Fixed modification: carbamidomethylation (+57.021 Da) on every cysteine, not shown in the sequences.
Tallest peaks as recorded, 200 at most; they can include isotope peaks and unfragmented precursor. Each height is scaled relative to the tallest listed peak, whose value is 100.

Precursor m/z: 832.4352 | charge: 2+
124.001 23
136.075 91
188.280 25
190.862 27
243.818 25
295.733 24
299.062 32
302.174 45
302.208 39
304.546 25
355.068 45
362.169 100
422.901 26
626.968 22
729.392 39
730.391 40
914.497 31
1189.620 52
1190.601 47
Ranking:
#1 TPYLSSTGKPVEAGTR, probability 0.90
Mass error: -1.1 ppm
Bond coverage: 4 of 15
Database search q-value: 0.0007
Organism: Phaeodactylum tricornutum
Neutral mass: 1662.856 Da
Peaks accounted for:
mz,ion
136.075,Imm-Y
362.169,b3
729.392,y7
914.497,y9
1189.620,y12

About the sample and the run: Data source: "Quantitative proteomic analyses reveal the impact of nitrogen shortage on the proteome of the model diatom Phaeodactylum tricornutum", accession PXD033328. The material is from Phaeodactylum tricornutum. The study provides a reference proteome of the model diatom Phaeodactylum tricornutum under nitrogen shortage. Cells were grown for 7 days in triplicate flasks in nitrogen-rich (10N10P) or nitrate-free (00N10P) artificial seawater medium, and proteomes were compared by label-free quantitative proteomics. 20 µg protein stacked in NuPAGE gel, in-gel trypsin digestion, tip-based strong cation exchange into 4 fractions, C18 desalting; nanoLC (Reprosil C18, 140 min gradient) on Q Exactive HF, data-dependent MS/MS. Sample details: strain: Pt1 CCMP2561; material: cells; time: 7 days. The sample was digested using trypsin. Instrument used: Q Exactive HF. Fragmentation used: HCD.